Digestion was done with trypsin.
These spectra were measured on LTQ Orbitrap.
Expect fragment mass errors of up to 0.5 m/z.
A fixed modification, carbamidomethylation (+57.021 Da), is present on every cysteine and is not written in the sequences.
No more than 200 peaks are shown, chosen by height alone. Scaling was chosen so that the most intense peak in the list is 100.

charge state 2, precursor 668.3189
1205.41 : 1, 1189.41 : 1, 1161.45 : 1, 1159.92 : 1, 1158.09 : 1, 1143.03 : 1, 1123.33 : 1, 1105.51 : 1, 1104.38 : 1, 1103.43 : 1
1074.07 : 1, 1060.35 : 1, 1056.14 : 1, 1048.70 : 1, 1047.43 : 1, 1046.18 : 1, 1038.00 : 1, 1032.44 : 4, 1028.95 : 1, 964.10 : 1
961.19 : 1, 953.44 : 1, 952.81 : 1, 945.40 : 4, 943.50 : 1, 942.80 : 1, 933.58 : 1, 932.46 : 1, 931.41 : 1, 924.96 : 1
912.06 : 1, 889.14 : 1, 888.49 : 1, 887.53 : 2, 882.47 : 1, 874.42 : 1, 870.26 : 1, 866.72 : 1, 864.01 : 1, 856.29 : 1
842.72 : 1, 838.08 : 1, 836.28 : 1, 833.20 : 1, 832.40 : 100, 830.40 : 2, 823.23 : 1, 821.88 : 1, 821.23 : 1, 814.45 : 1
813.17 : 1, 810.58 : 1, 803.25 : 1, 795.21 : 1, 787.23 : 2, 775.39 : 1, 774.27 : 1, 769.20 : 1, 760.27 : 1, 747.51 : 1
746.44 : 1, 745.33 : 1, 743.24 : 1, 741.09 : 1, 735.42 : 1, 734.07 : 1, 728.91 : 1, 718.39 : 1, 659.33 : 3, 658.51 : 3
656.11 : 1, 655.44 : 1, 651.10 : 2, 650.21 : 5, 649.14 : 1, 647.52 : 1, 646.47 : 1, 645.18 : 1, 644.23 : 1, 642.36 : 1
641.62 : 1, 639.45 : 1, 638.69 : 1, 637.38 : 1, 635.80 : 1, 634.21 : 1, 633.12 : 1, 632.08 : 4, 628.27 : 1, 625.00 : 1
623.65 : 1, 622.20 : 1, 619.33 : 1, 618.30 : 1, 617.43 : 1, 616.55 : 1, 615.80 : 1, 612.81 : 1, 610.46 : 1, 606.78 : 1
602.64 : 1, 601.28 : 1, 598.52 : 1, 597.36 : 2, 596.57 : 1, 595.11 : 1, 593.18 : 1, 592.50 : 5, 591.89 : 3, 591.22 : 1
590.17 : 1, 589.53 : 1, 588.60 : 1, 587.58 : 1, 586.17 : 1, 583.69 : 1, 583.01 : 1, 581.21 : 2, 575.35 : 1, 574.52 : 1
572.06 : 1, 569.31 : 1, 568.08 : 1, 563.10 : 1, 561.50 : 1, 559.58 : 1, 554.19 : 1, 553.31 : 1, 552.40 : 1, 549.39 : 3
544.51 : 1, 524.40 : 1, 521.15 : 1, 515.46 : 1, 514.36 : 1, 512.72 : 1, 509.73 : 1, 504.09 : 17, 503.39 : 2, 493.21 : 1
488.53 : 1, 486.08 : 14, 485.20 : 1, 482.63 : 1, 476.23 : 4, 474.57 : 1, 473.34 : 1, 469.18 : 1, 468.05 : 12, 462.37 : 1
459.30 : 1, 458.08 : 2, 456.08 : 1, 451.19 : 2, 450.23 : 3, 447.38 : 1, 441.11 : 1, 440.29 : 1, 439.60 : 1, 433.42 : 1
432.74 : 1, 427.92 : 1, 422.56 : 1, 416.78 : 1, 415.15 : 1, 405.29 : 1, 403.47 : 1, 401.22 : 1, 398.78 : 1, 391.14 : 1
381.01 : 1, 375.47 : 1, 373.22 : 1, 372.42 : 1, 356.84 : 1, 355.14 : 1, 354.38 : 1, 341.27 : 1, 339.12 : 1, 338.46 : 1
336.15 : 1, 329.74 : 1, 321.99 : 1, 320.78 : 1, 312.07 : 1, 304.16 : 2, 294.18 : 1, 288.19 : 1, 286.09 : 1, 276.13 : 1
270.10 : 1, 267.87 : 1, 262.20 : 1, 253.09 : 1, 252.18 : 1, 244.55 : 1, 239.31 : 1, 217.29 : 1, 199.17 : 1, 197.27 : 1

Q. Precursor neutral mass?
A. 1334.623 Da, which is the difference m/z − 1.00728 multiplied by 2.

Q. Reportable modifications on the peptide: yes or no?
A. Modifications to report: none.

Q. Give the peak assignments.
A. y5 = 549.39, y8 +PAD = 832.40, y9 +L = 945.40, y10 +S = 1032.44, b5 = 504.09, b5-H2O = 486.08, a5 = 476.23, parent-H2O^2+ = 659.33, y8 13C = 833.20

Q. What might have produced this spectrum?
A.
#1 SSESLPADSSLSR (prob. 0.99)

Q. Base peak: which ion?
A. m/z 832.40 is due to y8, that is, the last 8 residues (PADSSLSR), charge 1+.

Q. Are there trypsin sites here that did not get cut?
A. No missed cleavages.

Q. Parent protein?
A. LsmAD domain-containing protein (OsJ_06742, B9F005), residues 419 to 431 (not unique: other genes encoding it, 1).

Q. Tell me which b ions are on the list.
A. b5.